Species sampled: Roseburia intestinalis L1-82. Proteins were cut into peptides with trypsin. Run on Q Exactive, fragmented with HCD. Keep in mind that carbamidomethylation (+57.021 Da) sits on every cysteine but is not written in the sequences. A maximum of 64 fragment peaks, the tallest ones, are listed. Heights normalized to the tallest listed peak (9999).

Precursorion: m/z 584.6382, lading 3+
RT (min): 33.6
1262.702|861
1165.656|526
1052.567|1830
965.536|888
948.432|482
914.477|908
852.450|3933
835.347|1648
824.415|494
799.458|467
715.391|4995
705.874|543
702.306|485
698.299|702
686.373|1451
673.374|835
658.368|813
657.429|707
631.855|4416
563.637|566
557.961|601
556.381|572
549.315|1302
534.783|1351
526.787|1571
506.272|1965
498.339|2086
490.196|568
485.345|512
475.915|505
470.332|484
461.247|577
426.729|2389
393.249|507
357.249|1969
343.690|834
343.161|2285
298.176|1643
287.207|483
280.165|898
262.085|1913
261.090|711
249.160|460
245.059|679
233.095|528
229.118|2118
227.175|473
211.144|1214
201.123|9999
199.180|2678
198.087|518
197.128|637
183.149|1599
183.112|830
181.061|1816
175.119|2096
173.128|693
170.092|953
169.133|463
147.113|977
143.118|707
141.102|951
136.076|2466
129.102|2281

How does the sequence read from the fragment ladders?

The neutral mass calculated from the precursor m/z 584.6382 and charge 3+ is 1750.893 Da.

Series: y; read from: C-terminus; start: water plus a proton (19.018):
y1 175.119: +156.101 = R
y ion 498.339: +323.220 = a gap (residues unknown)
y ion 658.368: +160.029 = C(+57.02)
y ion 715.391: +57.023 = G
y ion 852.450: +137.059 = H
y ion 965.536: +113.086 = L/I
y ion 1052.567: +87.031 = S
y ion 1165.656: +113.089 = L/I
y ion 1262.702: +97.046 = P
Going from the last y ion to the whole peptide (MH+): 489.20 = a gap (residues unknown)

From a start of one proton (1.007), the b ions read from the N-terminal end:
b2 229.118: +228.111 = a gap consistent with D + L/I, or E + V, or M + P
b3 343.161: +114.043 = N
b4 490.196: +147.035 = M(+15.99)

What the steps support is [228.111]NM(ox)PLSLHGC[323.220]R; they leave the rest open. Mass does not tell L from I, so L stands for either.

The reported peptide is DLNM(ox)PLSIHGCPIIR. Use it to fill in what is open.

228.111: DL, 228.111 by calculation
323.220: PII, 323.221 by calculation
Total: 1750.886 Da calculated, 1750.893 Da from the precursor.

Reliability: high
Assigned peaks: {"175.119": "y1", "183.149": "int(PL-CO)", "199.180": "int(II-CO)", "201.123": "a2", "211.144": "int(PL)", "227.175": "int(II)", "229.118": "b2", "262.085": "int(NM(ox))", "280.165": "int(PLS-H2O)", "298.176": "int(PLS)", "343.161": "b3", "426.729": "y7++", "490.196": "b4", "498.339": "y4", "526.787": "y9++", "631.855": "y11++", "658.368": "y5", "715.391": "y6", "852.450": "y7", "965.536": "y8", "1052.567": "y9", "1165.656": "y10", "1262.702": "y11"}